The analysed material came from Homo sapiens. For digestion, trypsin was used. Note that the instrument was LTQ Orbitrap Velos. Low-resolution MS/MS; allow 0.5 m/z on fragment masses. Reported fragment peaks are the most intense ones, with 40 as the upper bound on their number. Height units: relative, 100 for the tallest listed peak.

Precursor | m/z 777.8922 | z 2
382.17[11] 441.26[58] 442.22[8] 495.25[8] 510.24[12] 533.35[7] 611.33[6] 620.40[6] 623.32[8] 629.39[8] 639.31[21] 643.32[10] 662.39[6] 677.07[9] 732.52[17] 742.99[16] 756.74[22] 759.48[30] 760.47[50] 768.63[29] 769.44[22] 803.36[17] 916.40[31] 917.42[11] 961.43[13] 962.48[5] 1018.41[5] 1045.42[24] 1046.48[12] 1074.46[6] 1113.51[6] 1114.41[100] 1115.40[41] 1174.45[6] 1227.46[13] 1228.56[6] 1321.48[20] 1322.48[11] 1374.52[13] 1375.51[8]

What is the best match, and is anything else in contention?
AR(+6.02)FEELC(+57.02)SDLFR(+6.02)
Confidence in the match: 99%
Other possibilities: n/a

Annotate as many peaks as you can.
441.26 y3
442.22 y3 isotope
510.24 b4
611.33 a5
639.31 b5
643.32 y5
768.63 precursor-H2O++
803.36 y6
916.40 y7
917.42 y7 isotope
1045.42 y8
1046.48 y8 isotope
1114.41 b9
1115.40 b9 isotope
1174.45 y9
1227.46 b10
1228.56 b10 isotope
1321.48 y10
1322.48 y10 isotope
1374.52 b11
1375.51 b11 isotope

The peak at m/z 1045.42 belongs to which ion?
m/z: 1045.42 | Ion: y8 | Description: the last 8 residues (ELCSDLFR), charge 1+

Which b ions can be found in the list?
b4, b5, b9, b10 and b11.

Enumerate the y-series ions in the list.
y3, y5, y6, y7, y8, y9 and y10.

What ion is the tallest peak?
Ion b9 is the peak at m/z 1114.41: the first 9 residues (ARFEELCSD), charge 1+.